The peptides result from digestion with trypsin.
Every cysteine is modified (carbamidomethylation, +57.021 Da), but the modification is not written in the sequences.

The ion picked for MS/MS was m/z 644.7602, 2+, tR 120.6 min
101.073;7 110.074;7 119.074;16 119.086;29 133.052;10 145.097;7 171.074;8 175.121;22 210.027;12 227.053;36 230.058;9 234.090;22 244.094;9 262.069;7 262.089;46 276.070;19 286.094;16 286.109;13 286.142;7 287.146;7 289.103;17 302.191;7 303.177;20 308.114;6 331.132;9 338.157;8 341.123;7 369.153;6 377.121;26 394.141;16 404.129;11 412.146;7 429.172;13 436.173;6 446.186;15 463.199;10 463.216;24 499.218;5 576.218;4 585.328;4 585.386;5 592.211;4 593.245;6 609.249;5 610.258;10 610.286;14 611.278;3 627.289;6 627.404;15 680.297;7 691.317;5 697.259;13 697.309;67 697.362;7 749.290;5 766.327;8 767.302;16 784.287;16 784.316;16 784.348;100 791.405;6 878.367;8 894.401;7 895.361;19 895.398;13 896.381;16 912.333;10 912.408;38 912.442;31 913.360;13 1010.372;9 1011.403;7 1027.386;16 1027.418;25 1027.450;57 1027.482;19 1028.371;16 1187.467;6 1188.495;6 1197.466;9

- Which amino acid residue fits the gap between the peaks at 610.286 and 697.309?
  The step is 87.023; serine (S) has residue mass 87.032 and matches it.

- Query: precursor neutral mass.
  From (m/z − 1.00728) × 2 we get 1287.506 Da.

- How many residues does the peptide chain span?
  Number of residues: 10.

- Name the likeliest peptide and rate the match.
  - TCDQSSFCQR [99%]

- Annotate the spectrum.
  784.348: y_6
697.309: y_5
262.089: b_2
912.408: y_7
377.121: b_3
1027.418: y_8
463.216: y_3
234.090: a_2
175.121: y_1
303.177: y_2
276.070: int. CD
895.361: y_7-NH3
289.103: int. CQ
767.302: y_6-NH3
446.186: y_3-NH3
610.286: y_4
404.129: int. CDQ
244.094: int. DQ
331.132: int. DQS
766.327: y_6-H2O
680.297: y_5-NH3
894.401: y_7-H2O
101.073: imm. Q
308.114: int. FC
436.173: int. FCQ
593.245: y_4-NH3
1187.467: y_9
592.211: b_5

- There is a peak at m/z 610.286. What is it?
  The peak at m/z 610.286 is assigned to y_4, which represents the last 4 residues (FCQR), charge 1+.

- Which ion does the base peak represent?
  m/z 784.348 is identified as y_6, representing the last 6 residues (SSFCQR), charge 1+.